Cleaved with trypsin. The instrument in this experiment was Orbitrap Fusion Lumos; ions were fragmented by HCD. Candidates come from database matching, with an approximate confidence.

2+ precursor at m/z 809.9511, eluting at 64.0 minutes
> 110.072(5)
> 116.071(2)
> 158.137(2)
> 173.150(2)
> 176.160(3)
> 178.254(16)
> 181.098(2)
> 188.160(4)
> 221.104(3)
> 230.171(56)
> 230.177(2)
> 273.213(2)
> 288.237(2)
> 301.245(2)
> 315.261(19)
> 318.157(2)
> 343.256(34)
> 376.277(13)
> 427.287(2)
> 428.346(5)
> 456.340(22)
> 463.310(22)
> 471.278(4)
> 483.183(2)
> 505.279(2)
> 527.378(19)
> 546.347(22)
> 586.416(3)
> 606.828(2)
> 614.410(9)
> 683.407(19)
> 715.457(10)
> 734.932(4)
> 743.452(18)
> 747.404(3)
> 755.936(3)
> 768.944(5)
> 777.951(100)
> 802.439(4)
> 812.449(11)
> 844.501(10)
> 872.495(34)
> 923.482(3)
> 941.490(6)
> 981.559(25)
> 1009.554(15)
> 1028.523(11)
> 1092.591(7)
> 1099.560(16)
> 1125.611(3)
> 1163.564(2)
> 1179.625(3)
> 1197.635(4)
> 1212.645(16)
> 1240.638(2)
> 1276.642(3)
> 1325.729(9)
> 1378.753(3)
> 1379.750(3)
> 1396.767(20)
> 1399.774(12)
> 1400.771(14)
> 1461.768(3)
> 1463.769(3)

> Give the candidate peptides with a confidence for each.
{"[+229.1629]-LLASEEHM[+15.9949]SK[+229.1629]": 0.99}

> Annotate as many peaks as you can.
precursor-CH4SO++ 777.951 | cleaved tag 230.171 | b6 872.495 | b1 343.256 | a7 981.559 | y3-CH4SO 546.347 | b2 456.340 | y2 463.310 | b3 527.378 | a1 315.261 | y4-CH4SO 683.407 | b5 743.452 | y9-CH4SO 1212.645 | y8-CH4SO 1099.560 | b7 1009.554 | y1 376.277 | y7-CH4SO 1028.523 | y5-CH4SO 812.449 | a6 844.501 | a5 715.457 | b4 614.410 | b8-CH4SO 1092.591 | y6-CH4SO 941.490 | imm H 110.072 | a2 428.346 | b9-CH4SO 1179.625 | a4 586.416 | y9 1276.642 | y4 747.404 | y8 1163.564 | b7++ 505.279 | SEEH internal 483.183